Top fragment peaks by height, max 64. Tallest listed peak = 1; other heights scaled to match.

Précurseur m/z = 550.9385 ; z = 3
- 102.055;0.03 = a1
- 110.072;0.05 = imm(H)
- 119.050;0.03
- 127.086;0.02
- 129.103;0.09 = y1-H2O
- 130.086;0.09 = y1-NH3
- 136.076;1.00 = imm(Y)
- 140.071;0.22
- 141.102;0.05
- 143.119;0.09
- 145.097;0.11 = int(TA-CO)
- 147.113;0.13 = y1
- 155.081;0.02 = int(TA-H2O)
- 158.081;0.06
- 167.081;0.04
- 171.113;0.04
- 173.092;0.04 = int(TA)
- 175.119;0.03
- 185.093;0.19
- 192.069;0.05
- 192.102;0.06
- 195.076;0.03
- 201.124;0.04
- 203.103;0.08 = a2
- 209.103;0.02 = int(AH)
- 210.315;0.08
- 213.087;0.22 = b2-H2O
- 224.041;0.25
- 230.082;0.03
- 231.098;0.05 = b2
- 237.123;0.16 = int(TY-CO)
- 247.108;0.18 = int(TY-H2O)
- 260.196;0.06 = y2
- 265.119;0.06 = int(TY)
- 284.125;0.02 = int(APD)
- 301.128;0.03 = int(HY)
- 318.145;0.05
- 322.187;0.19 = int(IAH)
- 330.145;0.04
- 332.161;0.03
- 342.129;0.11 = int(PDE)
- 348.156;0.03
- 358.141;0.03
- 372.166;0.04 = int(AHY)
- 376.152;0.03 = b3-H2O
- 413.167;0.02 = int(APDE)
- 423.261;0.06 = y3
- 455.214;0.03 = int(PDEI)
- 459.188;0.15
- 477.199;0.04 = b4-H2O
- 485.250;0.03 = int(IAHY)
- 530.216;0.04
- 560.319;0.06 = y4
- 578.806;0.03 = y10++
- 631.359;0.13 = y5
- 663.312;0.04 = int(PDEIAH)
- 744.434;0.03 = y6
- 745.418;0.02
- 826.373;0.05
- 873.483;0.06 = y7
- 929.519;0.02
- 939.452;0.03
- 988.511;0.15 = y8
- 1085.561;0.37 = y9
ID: ETYTAPDEIAHYIK
Confidence in the match: 99%
Mods: none
Molecular formula: C75H111N17O25
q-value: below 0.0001
Protein match: Surfactin synthase subunit 2 (srfAB, Q04747)
Species: Bacillus subtilis
Neutral mass: 1649.794 Da

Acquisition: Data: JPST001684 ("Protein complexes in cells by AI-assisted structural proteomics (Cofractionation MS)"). The origin of the sample is Bacillus subtilis subsp. subtilis str. 168. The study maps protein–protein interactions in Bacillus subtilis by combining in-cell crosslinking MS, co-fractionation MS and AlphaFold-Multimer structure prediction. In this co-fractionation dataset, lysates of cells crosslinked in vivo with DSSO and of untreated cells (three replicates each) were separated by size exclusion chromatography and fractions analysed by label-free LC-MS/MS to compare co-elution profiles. The sample: strain: 168. Peptides were produced with trypsin as the protease. The instrument in this experiment was Q Exactive.